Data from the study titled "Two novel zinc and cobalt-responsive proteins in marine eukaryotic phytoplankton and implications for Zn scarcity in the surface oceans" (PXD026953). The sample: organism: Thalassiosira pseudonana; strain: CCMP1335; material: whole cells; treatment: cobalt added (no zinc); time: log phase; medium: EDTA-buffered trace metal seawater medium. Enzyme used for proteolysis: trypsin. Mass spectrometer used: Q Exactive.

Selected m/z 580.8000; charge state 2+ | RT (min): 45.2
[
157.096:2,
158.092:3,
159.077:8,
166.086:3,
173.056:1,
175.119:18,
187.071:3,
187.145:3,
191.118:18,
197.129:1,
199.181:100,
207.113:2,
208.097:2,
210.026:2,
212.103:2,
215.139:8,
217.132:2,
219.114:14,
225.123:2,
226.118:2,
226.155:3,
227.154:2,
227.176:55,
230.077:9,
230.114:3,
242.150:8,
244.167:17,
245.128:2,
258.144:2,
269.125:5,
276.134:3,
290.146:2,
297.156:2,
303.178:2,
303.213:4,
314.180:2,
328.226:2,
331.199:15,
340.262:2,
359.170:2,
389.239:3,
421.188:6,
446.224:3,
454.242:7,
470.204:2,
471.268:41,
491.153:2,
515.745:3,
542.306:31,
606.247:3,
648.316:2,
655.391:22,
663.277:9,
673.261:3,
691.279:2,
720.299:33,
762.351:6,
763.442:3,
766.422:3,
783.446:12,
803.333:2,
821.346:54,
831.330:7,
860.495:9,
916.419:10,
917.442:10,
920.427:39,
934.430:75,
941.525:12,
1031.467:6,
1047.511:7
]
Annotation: 244.167 y2+ +PK, 331.199 y3+ +S, 446.224 y4+ +D, 606.247 y5+ +C[Carbamidomethyl], 663.277 y6+ +G, 720.299 y7+ +G, 821.346 y8+ +T, 934.430 y9+ +L, 1047.511 y10+ +I, 227.176 b2+ +II, 340.262 b3+ +L, 917.442 b9+, 226.155 y2-H2O+, 803.333 y8-H2O+, 916.419 y9-H2O+, 515.745 y10-NH3++, 199.181 a2+, 159.077 int TG, 187.145 int LT-CO, 197.129 int LT-H2O, 215.139 int LT, 328.226 int ILT
Rank 1: IILTGGC[Carbamidomethyl]DSPK (prob. 0.99)
Mods: carbamidomethylation on C7
Chemical formula: C49H85N13O17S
Explained intensity: 56%
Likely also present: FAGTQLAPAQR [z=2] - 175.119 y1+, 219.114 b2+, 276.134 b3+, 303.178 y2+, 471.268 y4+, 542.306 y5+, 655.391 y6+, 783.446 y7+